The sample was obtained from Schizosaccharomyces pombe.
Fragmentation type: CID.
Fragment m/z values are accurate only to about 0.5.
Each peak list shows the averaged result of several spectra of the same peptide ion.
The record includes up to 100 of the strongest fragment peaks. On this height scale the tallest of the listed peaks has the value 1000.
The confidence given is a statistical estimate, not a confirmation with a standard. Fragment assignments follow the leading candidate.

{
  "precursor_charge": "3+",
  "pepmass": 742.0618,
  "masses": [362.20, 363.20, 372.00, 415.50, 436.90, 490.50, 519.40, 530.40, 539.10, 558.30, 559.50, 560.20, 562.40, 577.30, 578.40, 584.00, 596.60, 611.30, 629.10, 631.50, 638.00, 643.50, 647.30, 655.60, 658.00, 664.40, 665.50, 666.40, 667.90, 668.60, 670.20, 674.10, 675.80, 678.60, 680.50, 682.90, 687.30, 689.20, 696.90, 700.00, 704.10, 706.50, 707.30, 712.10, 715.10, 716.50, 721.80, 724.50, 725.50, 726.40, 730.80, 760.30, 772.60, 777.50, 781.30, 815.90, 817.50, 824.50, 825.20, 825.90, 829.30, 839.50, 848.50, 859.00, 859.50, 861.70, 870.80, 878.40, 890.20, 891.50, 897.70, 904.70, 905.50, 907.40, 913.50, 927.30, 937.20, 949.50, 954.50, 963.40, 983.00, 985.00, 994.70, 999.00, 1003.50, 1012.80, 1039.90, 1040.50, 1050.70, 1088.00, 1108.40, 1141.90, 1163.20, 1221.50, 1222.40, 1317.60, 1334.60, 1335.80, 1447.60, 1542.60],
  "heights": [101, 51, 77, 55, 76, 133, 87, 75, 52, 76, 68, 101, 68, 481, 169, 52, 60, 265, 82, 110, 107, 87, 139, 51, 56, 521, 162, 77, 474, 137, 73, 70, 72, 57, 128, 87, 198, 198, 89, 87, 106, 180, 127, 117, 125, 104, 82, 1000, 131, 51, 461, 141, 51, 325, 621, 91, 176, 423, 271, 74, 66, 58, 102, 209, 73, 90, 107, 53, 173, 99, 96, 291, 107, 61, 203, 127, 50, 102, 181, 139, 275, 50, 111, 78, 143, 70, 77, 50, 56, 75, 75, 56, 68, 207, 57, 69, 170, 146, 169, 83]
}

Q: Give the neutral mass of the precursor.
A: Take the m/z, subtract 1.00728, multiply what remains by 3, and you get 2223.164 Da.

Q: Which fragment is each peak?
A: 362.20 y3, 577.30 y5, 664.40 y6, 777.50 y7, 890.20 y8, 1003.50 y9, 680.50 y12++, 913.50 y16++, 963.40 y17++, 1012.80 y18++, 1108.40 b10, 1221.50 b11, 611.30 b11++, 1334.60 b12, 667.90 b12++, 1447.60 b13, 724.50 b13++, 781.30 b14++, 824.50 b15++, 560.20 y5-NH3, 647.30 y6-NH3, 760.30 y7-NH3, 1317.60 b12-NH3, 859.00 b16-H2O++, 578.40 y5 isotope, 665.50 y6 isotope, 1222.40 b11 isotope

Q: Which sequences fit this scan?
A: LSVVSSEYENLLLISSQTNK (high)

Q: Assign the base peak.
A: That peak, m/z 724.50, is b13++: the first 13 residues (LSVVSSEYENLLL), charge 2+.